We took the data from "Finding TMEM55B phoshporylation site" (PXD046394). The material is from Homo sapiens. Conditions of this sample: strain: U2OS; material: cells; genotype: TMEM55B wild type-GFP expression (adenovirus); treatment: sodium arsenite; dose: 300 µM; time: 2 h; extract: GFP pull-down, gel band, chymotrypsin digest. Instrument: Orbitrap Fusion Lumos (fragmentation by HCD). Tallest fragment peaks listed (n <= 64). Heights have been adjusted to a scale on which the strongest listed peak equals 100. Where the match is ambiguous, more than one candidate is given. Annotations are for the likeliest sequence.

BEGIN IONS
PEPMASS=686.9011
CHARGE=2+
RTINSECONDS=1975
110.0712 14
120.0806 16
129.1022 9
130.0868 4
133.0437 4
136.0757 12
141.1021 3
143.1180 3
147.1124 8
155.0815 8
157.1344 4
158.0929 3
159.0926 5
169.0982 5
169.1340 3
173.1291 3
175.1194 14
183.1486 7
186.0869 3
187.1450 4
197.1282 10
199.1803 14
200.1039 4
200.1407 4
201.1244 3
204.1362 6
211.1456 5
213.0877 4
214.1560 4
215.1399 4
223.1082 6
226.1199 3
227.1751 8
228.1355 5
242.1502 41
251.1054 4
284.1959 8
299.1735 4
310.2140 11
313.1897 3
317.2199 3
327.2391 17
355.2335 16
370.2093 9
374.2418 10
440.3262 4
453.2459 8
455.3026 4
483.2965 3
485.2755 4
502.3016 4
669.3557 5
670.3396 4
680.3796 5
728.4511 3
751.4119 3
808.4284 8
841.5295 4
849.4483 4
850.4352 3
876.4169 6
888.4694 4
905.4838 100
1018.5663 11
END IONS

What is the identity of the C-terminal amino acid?
R (arginine).

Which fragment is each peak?
y1 +R at 175.1194, y6 at 680.3796, y7 +A at 751.4119, y8 +G at 808.4284, y9 +P at 905.4838, y9^2 at 453.2459, y10 +L at 1018.5663, b3 +AGL at 242.1502, b4 +L at 355.2335, y1-NH3 at 158.0929, y9-NH3 at 888.4694, a3 at 214.1560, a4 at 327.2391, int. PG at 155.0815, int. LP-CO at 183.1486, int. GAG at 186.0869, int. TL-CO at 187.1450, int. TL-H2O at 197.1282, int. LL-CO at 199.1803, int. AGA at 200.1039, int. LP at 211.1456, int. TL at 215.1399, int. PGA at 226.1199, int. LL at 227.1751, int. GLL at 284.1959, imm. Y at 136.0757

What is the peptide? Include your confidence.
AGLLLPGAGATLYR [near certain, 99%]